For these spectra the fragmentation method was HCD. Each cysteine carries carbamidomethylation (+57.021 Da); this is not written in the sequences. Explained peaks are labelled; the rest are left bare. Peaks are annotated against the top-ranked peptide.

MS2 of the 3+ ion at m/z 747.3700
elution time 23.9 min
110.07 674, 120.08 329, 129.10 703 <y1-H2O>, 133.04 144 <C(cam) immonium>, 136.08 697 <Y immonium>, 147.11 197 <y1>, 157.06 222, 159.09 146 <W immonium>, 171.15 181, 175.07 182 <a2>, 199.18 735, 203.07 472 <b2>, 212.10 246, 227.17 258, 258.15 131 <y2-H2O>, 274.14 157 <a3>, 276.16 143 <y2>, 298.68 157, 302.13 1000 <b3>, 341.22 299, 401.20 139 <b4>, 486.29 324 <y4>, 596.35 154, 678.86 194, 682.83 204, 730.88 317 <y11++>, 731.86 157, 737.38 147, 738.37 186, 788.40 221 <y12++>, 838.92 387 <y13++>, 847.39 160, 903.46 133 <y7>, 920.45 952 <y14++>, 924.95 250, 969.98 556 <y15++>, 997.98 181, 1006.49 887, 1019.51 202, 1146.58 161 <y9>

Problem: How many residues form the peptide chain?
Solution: Its length is 18 residues.

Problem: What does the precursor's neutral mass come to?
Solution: By the relation M = (m/z − 1.00728) × 3, M is 2239.088 Da.

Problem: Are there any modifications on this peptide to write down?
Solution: No modification to report.

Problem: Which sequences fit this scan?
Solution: SDVVYTDWKKDKCEPLEK 0.99

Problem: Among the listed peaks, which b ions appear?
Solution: b2, b3 and b4.